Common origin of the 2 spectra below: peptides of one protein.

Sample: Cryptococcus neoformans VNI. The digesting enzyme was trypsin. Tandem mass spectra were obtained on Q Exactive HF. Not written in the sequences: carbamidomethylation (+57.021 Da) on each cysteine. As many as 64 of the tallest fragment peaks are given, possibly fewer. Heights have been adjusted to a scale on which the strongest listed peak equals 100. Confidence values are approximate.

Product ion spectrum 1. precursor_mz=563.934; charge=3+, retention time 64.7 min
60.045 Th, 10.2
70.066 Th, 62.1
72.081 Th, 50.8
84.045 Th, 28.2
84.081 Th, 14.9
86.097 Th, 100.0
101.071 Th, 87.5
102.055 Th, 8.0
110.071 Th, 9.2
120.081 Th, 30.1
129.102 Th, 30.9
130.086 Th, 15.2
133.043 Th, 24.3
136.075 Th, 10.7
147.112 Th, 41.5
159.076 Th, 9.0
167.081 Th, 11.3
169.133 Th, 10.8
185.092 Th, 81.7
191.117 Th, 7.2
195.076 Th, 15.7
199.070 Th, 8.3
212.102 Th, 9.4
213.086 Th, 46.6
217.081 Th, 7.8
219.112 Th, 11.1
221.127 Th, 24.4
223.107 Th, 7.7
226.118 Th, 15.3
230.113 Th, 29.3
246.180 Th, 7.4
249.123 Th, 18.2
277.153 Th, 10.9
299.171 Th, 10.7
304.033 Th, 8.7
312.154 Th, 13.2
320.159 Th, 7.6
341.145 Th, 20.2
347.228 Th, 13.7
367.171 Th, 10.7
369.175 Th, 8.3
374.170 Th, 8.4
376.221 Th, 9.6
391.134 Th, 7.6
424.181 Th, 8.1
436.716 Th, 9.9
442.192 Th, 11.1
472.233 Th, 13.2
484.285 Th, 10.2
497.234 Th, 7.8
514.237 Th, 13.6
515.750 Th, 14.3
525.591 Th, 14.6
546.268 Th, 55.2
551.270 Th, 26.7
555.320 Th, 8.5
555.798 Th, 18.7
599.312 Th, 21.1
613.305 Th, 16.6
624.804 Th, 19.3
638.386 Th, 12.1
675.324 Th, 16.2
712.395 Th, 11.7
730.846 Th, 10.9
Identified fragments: 147.112 -> y1 +K | 246.180 -> y2 +V | 347.228 -> y3 +T | 484.285 -> y4 +H | 599.312 -> y5 +D | 712.395 -> y6 +L | 436.716 -> y7(2+) +C | 472.233 -> y8(2+) +A | 515.750 -> y9(2+) +S | 551.270 -> y10(2+) +A | 624.804 -> y11(2+) +F | 675.324 -> y12(2+) +T | 525.591 -> y14(3+) +PQ | 213.086 -> b2 +DP | 341.145 -> b3 +Q | 442.192 -> b4 +T | 129.102 -> y1-18 | 130.086 -> y1-17 | 730.846 -> y13-17(2+) | 195.076 -> b2-18 | 424.181 -> b4-18 | 185.092 -> a2 | 159.076 -> int(AS) | 191.117 -> int(FA-28) | 212.102 -> int(QT-18) | 219.112 -> int(FA) | 221.127 -> int(TF-28) | 226.118 -> int(PQ) | 230.113 -> int(QT) | 249.123 -> int(TF) | 320.159 -> int(TFA) | 60.045 -> S immonium | 70.066 -> P immonium | 72.081 -> V immonium | 84.045 -> Q-17 immonium | 84.081 -> K-17 immonium | 86.097 -> L/I immonium | 101.071 -> Q immonium | 110.071 -> H immonium | 120.081 -> F immonium | 133.043 -> C(cam) immonium
Top hit: DPQTFASACLDHTVK
ID confidence: 99%

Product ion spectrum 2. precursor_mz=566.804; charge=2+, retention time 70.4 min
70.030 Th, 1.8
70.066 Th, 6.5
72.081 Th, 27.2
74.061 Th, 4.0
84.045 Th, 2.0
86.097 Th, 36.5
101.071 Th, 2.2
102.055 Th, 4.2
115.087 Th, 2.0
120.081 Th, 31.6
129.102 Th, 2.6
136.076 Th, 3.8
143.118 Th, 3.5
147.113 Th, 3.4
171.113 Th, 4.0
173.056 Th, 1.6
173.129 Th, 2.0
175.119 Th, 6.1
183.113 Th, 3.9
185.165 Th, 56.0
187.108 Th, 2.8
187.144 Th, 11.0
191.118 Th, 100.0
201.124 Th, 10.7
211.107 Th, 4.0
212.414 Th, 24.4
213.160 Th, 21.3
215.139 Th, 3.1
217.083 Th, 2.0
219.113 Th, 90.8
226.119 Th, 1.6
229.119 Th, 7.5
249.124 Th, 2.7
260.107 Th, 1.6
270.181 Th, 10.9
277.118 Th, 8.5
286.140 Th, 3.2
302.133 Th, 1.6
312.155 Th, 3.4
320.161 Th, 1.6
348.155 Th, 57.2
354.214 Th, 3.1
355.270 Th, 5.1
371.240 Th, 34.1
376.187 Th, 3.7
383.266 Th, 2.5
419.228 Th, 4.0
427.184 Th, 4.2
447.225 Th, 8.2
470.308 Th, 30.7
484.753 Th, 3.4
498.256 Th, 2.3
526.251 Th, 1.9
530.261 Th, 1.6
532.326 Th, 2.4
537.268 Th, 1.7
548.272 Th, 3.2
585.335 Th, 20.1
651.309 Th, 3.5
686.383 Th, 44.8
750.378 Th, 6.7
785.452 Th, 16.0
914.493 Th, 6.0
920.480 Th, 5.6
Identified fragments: 175.119 -> y1 +R | 371.240 -> y3 +PV | 470.308 -> y4 +V | 585.335 -> y5 +D | 686.383 -> y6 +T | 785.452 -> y7 +V | 914.493 -> y8 +E | 219.113 -> b2 +AF | 348.155 -> b3 +E | 447.225 -> b4 +V | 548.272 -> b5 +T | 354.214 -> y3-17 | 530.261 -> b5-18 | 191.118 -> a2 | 320.161 -> a3 | 419.228 -> a4 | 173.129 -> int(VT-28) | 183.113 -> int(VT-18) | 201.124 -> int(VT) | 211.107 -> int(EV-18) | 217.083 -> int(TD) | 229.119 -> int(EV) | 249.124 -> int(FE-28) | 277.118 -> int(FE) | 312.155 -> int(DVP) | 376.187 -> int(FEV) | 70.066 -> P immonium | 72.081 -> V immonium | 74.061 -> T immonium | 84.045 -> E-18 immonium | 102.055 -> E immonium | 120.081 -> F immonium
Top hit: AFEVTDVPVR
ID confidence: 99%

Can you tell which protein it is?
Coatomer subunit beta' (CNAG_04074, J9VLV1).

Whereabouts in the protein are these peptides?
AFEVTDVPVR (52-61), DPQTFASACLDHTVK (154-168).

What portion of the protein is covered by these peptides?
3% (25 of 829 residues).